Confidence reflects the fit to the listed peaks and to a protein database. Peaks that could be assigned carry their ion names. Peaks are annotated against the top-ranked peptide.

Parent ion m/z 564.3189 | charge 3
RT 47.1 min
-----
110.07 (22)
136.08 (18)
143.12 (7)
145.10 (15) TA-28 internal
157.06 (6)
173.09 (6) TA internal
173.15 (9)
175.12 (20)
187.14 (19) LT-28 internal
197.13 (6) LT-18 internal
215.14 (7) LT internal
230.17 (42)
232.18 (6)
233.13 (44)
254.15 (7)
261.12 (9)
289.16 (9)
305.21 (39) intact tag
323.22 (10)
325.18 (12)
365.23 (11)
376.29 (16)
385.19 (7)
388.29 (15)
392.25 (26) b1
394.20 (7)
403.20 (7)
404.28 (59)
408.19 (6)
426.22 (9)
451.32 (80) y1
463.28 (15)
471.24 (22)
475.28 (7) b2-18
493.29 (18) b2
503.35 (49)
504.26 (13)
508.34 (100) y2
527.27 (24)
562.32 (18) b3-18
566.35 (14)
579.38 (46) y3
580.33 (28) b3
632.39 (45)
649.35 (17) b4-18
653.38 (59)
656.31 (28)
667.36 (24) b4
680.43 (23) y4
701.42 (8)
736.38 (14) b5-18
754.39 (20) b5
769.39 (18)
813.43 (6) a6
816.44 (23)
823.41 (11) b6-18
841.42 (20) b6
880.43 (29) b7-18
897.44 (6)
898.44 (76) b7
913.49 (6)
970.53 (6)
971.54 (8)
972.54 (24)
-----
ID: (+304.21)-STSSSSGLTAGK(+304.21)
How sure: secure
Mods: a TMTpro tag on the N-terminus and a TMTpro tag on K12 | Calculated monoisotopic mass: 1689.9394 Da | Error: -2.7 ppm | Matched intensity: 47% | Bonds covered: 11 of 11 | Protein match: MICOS complex subunit Mic60 (Immt, Q8CAQ8) | Residues: 34-45 | Protein's organism: Mus musculus

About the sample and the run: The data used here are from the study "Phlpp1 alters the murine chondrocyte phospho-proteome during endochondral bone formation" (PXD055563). Sampled organism(s): Mus musculus. Recorded for this sample: material: chondrocytes; extract: total protein (unenriched); fraction: 07. Proteolysis: trypsin. Acquisition was done on Orbitrap Fusion Lumos.